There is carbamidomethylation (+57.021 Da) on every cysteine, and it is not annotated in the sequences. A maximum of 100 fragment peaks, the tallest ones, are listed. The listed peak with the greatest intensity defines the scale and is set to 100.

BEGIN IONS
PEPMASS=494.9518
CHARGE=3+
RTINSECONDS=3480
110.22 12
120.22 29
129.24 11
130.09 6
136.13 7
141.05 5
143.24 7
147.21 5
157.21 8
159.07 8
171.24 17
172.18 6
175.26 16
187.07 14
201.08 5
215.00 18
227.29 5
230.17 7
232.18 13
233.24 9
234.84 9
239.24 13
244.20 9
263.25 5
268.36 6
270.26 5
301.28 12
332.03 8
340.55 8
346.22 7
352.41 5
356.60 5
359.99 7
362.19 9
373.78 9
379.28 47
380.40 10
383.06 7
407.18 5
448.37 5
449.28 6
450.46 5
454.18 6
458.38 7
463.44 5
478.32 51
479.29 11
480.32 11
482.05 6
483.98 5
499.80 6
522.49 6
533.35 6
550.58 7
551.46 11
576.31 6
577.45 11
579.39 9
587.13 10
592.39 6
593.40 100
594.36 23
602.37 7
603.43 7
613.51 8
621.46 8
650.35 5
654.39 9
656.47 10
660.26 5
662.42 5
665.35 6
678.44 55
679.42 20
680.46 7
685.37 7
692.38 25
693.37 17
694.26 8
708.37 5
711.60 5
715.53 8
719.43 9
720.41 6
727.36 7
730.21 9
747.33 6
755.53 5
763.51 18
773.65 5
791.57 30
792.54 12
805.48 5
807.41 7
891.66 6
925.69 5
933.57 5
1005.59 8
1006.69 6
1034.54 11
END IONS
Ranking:
- VVIHTAGLVDVFGR	near certain, 99%
PTMs: none
Monoisotopic mass: 1481.8354 Da
Matched intensity: 50%
Species: Homo sapiens
Precursor neutral mass: 1481.834 Da
Cleavage: one end was not made by the enzyme
Order not fixed by the main ion series: V1-H4
Annotated peaks: y(5) = 593.40, b(7) = 678.44, y(4) = 478.32, y(3) = 379.28, b(8) = 791.57, F immonium = 120.22, y(6) = 692.38, y(5) isotope = 594.36, b(7) isotope = 679.42, a(2) = 171.24, y(1) = 175.26, y(2) = 232.18, H immonium = 110.22, b(8) isotope = 792.54, y(4) isotope = 479.29, y(11)-H2O(2+) = 577.45, y(10) = 1034.54, y(3) isotope = 380.40, y(3)-NH3 = 362.19, b(6) = 621.46, b(10) = 1005.59, b(6)-H2O = 603.43, y(5)-NH3 = 576.31, b(10) isotope = 1006.69, b(4) = 449.28, y(7) = 805.48, y(9) = 933.57

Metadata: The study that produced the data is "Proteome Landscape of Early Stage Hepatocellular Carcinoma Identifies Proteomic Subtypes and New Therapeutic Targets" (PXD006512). This one is from Homo sapiens. Digestion was done with trypsin. Data were collected with HCD fragmentation on Orbitrap Fusion. Fragment masses are of low resolution, good to about 0.5 m/z.